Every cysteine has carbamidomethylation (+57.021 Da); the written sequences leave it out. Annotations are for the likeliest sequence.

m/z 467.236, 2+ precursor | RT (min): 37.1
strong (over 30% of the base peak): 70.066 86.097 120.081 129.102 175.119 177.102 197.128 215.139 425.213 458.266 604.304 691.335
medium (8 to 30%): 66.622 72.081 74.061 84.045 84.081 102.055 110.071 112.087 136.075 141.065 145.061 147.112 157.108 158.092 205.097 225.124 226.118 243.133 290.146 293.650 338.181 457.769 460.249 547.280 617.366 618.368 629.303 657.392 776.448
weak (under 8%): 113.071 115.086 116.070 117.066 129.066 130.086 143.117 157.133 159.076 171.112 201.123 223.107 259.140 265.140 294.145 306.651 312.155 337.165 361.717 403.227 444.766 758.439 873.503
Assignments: 175.119 y1 +R | 290.146 y2 +D | 403.227 y3 +L | 460.249 y4 +G | 547.280 y5 +S | 604.304 y6 +G | 691.335 y7 +S | 243.133 b2 +EL | 157.108 y1-H2O | 158.092 y1-NH3 | 265.140 y5-H2O++ | 293.650 y6-H2O++ | 294.145 y6-NH3++ | 337.165 y7-H2O++ | 225.124 b2-H2O | 312.155 b3-H2O | 102.055 a1 | 215.139 a2 | 84.045 E-H2O immonium | 86.097 L/I immonium | 112.087 R-NH3 immonium
First choice: ELSGSGLDR
Chance of being right: 99%
Elemental formula: C37H64N12O16
Monoisotopic mass: 932.4563 Da
Matched intensity: 43%
Taxon: Mus musculus
Residues whose order the peaks leave open: E1-L2

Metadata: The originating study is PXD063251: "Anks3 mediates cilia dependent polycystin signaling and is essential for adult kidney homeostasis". Origin (species): Mus musculus. Digestion: trypsin. Spectrometer: Q Exactive Plus.